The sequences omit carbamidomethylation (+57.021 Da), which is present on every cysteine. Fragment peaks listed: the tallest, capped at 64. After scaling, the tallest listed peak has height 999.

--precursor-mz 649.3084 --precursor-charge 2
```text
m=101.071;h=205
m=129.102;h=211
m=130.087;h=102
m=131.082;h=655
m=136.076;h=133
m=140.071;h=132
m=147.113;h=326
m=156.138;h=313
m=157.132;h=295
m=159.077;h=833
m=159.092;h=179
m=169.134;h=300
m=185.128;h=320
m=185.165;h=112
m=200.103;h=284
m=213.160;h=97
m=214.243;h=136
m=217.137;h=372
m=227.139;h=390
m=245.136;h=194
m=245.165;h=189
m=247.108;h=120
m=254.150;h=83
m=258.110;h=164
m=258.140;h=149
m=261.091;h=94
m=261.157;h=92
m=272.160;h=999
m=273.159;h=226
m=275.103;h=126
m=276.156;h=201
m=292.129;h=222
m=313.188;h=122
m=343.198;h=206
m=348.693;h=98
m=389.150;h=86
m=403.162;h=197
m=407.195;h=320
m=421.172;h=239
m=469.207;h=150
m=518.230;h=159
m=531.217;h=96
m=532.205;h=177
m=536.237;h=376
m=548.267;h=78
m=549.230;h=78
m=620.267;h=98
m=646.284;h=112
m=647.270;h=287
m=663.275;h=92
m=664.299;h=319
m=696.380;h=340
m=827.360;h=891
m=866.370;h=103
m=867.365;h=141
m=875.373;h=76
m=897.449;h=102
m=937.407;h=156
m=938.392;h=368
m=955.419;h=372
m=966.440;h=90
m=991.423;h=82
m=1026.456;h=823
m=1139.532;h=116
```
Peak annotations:
147.113: y1 +K
276.156: y2 +E
407.195: y3 +M
536.237: y4 +E
664.299: y5 +Q
827.360: y6 +Y
955.419: y7 +Q
1026.456: y8 +A
1139.532: y9 +L
159.077: b2 +SA
272.160: b3 +L
343.198: b4 +A
129.102: y1-H2O
130.087: y1-NH3
518.230: y4-H2O
646.284: y5-H2O
647.270: y5-NH3
937.407: y7-H2O
938.392: y7-NH3
469.207: y7-H2O++
254.150: b3-H2O
131.082: a2
157.132: AL-CO internal
185.128: AL internal
200.103: AQ internal
258.110: QE internal
261.091: EM internal
292.129: QY internal
313.188: LAQ internal
389.150: QEM internal
403.162: YQE-H2O internal
421.172: YQE internal
549.230: QYQE internal
101.071: imm Q
136.076: imm Y
Assignment: SALAQYQEMEK
Confidence: very high, 99%
Also possible: nothing close
Modified residues: none | Formula: C55H88N14O20S | Mass error: +0.2 ppm | Matched intensity: 69% | Cleavages seen: 9 of 10 | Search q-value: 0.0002 | Protein's organism: Mus musculus | Neutral mass: 1296.602 Da

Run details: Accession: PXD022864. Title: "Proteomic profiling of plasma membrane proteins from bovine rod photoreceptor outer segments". Organisms in this study: Bos taurus and Mus musculus. Sample conditions: material: retina serial section; section number: 1. Protease: trypsin. The peptide ions were fragmented by HCD; the mass spectrometer was Q Exactive HF.